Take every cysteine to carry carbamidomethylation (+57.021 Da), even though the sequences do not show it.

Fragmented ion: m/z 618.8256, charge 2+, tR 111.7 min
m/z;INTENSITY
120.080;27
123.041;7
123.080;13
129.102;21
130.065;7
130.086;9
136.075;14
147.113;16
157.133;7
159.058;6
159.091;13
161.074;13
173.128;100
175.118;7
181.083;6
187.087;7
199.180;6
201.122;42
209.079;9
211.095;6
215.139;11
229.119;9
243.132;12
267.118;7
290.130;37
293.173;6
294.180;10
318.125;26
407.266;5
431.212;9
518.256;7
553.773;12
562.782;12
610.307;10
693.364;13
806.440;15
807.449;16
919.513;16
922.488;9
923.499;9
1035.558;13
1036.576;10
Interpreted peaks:
a2	290.130
b2	318.125
y1-H2O	129.102
y8	919.513
y1	147.113
y7	806.440
immonium W	159.091
y6	693.364
precursor-NH3(2+)	610.307
y1-NH3	130.086
b3	431.212
Shortlist:
1. MWLLSMIQSK, probable, 90%
Intensity explained: 30%
Backbone bonds with an ion: 4 of 9
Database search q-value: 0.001
Precursor neutral mass: 1235.637 Da

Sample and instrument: The sample was obtained from Rattus norvegicus. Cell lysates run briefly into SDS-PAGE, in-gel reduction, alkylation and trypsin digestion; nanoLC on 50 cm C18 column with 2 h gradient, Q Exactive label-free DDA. Peptides were generated by digestion with trypsin. Instrument: Q Exactive.